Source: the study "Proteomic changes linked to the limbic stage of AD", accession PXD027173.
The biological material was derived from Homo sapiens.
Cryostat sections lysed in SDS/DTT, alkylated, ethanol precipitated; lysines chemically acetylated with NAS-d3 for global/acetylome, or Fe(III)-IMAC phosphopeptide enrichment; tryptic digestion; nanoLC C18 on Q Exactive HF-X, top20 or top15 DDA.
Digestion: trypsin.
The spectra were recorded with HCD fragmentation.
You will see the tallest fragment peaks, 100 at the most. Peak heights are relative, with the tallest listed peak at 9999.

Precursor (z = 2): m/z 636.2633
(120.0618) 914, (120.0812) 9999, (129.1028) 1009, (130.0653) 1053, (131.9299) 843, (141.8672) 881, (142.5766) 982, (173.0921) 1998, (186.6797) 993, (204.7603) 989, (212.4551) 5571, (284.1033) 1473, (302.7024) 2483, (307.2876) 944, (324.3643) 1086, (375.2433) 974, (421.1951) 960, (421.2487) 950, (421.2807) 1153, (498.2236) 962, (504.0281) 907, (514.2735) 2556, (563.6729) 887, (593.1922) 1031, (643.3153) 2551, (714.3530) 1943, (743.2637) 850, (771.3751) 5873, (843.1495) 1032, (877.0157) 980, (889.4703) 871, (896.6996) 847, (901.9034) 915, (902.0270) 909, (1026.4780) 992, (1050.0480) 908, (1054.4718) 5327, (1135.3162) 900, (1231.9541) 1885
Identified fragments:
173.0921,y2
514.2735,y5
643.3153,y6
714.3530,y7
771.3751,y8
1026.4780,y10-H3PO4
120.0812,imm. F
ID: FS(ph)WGAEGQRPG
Conf.: 0.99
Molecular formula: C53H75N16O19P
Precursor mass error: -0.9 ppm
Cleavages seen: 5 of 10
Species: Homo sapiens